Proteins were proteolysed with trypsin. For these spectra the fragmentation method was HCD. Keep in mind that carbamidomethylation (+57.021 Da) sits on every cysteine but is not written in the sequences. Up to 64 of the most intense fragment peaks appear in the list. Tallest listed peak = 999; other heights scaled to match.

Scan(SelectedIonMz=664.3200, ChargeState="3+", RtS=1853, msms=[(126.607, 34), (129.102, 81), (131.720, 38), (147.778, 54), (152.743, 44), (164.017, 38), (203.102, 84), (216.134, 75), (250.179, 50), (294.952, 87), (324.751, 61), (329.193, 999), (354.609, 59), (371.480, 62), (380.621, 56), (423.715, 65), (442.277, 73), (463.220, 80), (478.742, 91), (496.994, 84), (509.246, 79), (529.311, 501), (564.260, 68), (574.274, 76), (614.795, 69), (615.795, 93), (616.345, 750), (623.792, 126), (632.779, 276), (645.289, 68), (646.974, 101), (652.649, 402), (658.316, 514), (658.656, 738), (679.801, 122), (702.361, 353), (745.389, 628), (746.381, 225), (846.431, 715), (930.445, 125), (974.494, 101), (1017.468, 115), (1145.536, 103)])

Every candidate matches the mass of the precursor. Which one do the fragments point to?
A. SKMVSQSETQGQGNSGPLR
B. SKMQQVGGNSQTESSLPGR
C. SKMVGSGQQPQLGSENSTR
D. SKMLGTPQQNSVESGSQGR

(B)
Per candidate, the matched b and y ions number 3 for A, 15 for B, 1 for C and 1 for D.

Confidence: strong
Fragment assignments:
y3	329.193
y6	616.345
precursor-NH3+++	658.656
y8	846.431
y7	745.389
precursor-H2O+++	658.316
y5	529.311
b6	702.361
b12++	623.792
b9	930.445
b13-NH3++	679.801
b10	1017.468
b11	1145.536
y9	974.494
y9-H2O++	478.742
b10++	509.246
b2	216.134
y4	442.277
b12-H2O++	614.795
b11-H2O++	564.260
y8++	423.715